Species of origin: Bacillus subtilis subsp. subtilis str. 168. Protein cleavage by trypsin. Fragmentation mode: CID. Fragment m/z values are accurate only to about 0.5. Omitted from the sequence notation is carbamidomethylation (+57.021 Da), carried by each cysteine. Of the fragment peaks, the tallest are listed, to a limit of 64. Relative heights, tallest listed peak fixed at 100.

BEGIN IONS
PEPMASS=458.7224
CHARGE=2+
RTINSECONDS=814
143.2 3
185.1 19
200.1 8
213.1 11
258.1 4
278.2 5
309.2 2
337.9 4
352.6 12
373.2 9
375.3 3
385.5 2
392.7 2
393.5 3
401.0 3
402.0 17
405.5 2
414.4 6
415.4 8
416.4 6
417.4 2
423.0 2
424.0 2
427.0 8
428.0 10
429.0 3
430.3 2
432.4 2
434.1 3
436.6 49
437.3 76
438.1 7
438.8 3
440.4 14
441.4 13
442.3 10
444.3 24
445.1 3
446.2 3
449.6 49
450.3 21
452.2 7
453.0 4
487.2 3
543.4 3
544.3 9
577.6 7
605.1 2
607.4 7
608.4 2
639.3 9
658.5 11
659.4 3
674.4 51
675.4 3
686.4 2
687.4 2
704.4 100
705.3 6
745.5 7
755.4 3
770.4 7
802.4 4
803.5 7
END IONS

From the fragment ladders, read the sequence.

In neutral form, the 2+ precursor at m/z 458.7224 has a mass of 915.430 Da.

From the C-terminus, the y series, with water plus one proton (19.018) as its origin:
y2 278.2: +259.2 = possibly C(+57.02) + V, or K/Q + M (order not shown)
y3 415.4: +137.2 = H
y4 544.3: +128.9 = E
y5 704.4: +160.1 = C(+57.02)
y6 803.5: +99.1 = V
Step from the last y ion to MH+: 112.9 = L/I

b series, read from the N-terminus, beginning at a proton (1.007):
b2 213.1: +212.1 = possibly D + P, or L/I + V (order not shown)
b3 373.2: +160.1 = C(+57.02)
b5 639.3: +266.1 = possibly E + H (order not shown)
b6 770.4: +131.1 = M
Mass difference, last b ion to MH+ minus H2O: 128.0 = K/Q

Matched to LVCEHMK, 915.431 Da calc. Telling L from I or K from Q takes more than these masses.

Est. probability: 98%
Labelled peaks:
185.1,a2
213.1,b2
278.2,y2
352.6,y5^2+
373.2,b3
415.4,y3
449.6,parent-18^2+
544.3,y4
639.3,b5
686.4,y5-18
704.4,y5
705.3,y5 13C
770.4,b6
803.5,y6